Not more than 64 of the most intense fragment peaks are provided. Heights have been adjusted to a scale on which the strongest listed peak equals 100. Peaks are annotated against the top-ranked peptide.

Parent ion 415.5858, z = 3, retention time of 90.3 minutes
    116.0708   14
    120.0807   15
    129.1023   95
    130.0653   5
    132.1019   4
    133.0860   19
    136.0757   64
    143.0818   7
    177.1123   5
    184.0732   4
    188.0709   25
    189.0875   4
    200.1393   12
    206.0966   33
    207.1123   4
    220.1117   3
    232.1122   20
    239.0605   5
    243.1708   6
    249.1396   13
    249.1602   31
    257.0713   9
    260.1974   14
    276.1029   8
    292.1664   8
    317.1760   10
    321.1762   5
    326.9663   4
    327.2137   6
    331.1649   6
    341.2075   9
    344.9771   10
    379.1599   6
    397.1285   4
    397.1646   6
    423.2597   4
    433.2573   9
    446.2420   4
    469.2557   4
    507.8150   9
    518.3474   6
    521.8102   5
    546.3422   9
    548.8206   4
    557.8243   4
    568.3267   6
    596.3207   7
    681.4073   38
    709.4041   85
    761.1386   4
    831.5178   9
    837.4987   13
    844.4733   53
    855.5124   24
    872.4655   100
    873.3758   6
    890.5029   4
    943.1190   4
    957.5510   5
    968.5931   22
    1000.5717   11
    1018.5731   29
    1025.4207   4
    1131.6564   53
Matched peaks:
132.1019: y1
260.1974: y2
423.2597: y3
855.5124: y6
968.5931: y7
1131.6564: y8
546.3422: b4
709.4041: b5
243.1708: y2-NH3
557.8243: y8-NH3^2
249.1602: a2
518.3474: a4
681.4073: a5
433.2573: internal YIR
596.3207: internal YIRY
136.0757: imm. Y
Possible sequences:
* IYIRYLYKL (confidence 99%)
Modifications: none
Chemical formula: C63H97N13O13
Calculated monoisotopic mass: 1243.7329 Da
Intensity explained: 37%
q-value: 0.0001
Species: Homo sapiens
Stretches of unproven order: none

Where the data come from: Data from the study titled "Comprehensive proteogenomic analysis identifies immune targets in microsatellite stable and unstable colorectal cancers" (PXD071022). The sample comes from Homo sapiens. No protease step here; the peptides were measured undigested. The measurements were made on Orbitrap Ascend.